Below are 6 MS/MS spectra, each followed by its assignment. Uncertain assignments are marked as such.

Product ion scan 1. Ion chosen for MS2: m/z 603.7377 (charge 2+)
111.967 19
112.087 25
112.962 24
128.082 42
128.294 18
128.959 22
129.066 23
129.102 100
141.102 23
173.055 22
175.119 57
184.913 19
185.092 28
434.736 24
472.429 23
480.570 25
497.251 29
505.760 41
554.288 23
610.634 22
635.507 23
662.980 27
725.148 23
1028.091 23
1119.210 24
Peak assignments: no assignments
Putative peptide: no peptide assigned

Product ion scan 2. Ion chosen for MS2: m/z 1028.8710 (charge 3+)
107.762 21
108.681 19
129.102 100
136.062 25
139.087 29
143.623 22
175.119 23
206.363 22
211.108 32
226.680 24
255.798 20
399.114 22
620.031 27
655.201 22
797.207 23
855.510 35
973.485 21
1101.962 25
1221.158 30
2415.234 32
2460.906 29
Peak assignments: no assignments
Putative peptide: unidentified

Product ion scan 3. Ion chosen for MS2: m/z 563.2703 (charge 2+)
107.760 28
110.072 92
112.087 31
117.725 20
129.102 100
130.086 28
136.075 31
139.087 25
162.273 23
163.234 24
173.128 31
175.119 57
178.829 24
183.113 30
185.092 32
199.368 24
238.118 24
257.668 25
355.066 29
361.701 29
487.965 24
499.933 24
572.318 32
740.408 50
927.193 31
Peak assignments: no assignments
Putative peptide: no confident match

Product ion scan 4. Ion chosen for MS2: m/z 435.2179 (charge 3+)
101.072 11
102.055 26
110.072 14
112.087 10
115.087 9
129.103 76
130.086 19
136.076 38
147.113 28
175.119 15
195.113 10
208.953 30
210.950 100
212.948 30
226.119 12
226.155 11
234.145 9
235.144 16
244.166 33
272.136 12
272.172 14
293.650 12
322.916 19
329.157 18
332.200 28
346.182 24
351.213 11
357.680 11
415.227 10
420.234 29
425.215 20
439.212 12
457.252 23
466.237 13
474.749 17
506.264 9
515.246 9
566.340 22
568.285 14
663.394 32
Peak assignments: no assignments
Putative peptide: none found

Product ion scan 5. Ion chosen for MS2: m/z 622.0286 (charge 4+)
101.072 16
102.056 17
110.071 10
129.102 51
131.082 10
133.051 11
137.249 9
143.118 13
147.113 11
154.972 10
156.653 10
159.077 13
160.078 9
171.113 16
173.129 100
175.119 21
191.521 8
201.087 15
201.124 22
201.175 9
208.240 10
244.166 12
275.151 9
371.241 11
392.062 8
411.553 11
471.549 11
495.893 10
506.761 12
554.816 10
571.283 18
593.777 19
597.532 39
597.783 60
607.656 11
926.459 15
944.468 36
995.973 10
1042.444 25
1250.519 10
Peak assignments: no assignments
Putative peptide: not identified

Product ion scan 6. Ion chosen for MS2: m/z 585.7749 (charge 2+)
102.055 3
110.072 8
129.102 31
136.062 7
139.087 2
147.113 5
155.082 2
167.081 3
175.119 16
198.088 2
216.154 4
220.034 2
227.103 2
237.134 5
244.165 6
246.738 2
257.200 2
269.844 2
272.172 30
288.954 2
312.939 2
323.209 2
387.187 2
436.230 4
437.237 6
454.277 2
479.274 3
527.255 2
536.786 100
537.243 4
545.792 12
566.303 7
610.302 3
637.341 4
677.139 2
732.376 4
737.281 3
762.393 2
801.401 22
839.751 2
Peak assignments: no assignments
Putative peptide: unidentified

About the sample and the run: Sampled organism(s): Homo sapiens. For these measurements the instrument was Q Exactive HF.